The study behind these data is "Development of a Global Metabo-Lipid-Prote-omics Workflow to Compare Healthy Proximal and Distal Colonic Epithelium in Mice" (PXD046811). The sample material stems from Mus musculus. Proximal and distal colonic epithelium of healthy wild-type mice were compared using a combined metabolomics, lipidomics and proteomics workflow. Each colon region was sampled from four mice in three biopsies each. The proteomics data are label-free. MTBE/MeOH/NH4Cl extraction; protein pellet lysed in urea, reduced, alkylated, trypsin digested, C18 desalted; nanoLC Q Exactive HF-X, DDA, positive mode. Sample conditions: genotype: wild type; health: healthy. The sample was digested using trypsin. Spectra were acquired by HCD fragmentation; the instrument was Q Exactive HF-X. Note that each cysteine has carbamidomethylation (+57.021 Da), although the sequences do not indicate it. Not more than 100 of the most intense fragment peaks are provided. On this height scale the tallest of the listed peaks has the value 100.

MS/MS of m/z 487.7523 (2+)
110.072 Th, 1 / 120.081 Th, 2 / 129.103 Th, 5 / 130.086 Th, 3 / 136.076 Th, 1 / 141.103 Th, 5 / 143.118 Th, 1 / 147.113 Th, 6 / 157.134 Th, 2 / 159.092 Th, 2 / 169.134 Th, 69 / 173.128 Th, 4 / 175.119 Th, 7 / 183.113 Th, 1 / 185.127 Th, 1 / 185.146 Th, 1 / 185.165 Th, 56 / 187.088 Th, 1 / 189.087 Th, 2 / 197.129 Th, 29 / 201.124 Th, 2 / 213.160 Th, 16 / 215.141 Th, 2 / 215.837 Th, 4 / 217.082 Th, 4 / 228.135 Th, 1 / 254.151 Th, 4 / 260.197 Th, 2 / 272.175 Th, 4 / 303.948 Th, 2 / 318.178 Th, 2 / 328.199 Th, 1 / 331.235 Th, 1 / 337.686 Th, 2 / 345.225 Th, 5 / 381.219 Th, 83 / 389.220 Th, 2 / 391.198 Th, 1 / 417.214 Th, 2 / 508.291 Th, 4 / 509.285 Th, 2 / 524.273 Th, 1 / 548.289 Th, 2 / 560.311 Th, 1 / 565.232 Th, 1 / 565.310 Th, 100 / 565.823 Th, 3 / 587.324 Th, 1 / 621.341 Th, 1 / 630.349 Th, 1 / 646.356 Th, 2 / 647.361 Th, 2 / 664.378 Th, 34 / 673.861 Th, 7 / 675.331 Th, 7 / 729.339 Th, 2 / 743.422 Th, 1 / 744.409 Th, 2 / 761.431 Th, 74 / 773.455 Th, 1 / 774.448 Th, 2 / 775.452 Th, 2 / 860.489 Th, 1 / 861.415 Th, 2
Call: LWDLENGK (prob. 0.90)
Modified residues: none
Molecular formula: C44H67N11O14
Monoisotopic mass: 973.4869 Da
Mass error: +3.2 ppm
Bonds covered: 5 of 7
Taxon: Mus musculus
Precursor neutral mass: 973.490 Da
Assignments: {"147.113": "y1", "318.178": "y3", "560.311": "y5", "675.331": "y6", "861.415": "y7", "129.103": "y1-H2O", "130.086": "y1-NH3", "272.175": "a2", "159.092": "imm(W)"}
Further peaks fit a co-eluting peptide: LVPVGYGIR [z=2] - y1 175.119, b2 213.160, y3 345.225, y4 508.291, y5 565.310, y6 664.378, y7 761.431